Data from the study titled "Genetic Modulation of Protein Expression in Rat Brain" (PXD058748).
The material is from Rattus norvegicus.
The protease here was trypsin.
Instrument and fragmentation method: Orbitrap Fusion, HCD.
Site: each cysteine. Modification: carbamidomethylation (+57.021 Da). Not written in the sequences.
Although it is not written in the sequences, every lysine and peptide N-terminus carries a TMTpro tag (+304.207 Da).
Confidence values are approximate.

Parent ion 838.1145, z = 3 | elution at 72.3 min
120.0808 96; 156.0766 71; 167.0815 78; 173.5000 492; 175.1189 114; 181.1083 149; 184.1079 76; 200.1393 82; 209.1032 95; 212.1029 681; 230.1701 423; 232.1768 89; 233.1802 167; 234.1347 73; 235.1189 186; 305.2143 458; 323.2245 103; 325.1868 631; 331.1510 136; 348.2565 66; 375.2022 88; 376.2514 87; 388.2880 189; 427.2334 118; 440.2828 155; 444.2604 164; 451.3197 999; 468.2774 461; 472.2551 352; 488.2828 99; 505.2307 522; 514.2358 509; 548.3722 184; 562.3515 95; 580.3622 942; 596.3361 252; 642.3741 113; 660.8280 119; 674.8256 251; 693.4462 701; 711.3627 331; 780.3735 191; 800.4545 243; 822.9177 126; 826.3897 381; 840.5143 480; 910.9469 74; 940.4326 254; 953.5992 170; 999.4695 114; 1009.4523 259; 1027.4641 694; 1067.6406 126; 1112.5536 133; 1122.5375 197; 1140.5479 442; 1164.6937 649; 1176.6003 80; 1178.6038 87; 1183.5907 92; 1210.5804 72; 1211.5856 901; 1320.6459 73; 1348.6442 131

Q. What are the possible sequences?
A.
#1 YQDDNSLAHPNLFIEK, 0.99

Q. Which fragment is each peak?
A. 120.0808 is imm. F, 181.1083 is int AH-CO, 184.1079 is int PN-CO, 209.1032 is int AH, 212.1029 is int PN, 235.1189 is int HP, 305.2143 is intact tag, 325.1868 is int PNL, 375.2022 is int NLF, 440.2828 is a1, 451.3197 is y1, 468.2774 is b1, 472.2551 is int PNLF, 488.2828 is int NLFI, 562.3515 is y2-H2O, 580.3622 is y2, 596.3361 is b2, 642.3741 is y8-H2O 2+, 674.8256 is b9 2+, 693.4462 is y3, 711.3627 is b3, 780.3735 is b11 2+, 826.3897 is b4, 840.5143 is y4, 940.4326 is b5, 953.5992 is y5, 999.4695 is a6, 1009.4523 is b6-H2O, 1027.4641 is b6, 1067.6406 is y6, 1112.5536 is a7, 1122.5375 is b7-H2O, 1140.5479 is b7, 1164.6937 is y7, 1183.5907 is a8, 1211.5856 is b8, 1320.6459 is a9, 1348.6442 is b9

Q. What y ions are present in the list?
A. y1, y2, y3, y4, y5, y6 and y7.

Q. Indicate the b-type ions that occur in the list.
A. b1, b2, b3, b4, b5, b6, b7, b8, b9 and b11.

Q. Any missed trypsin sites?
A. No site was missed.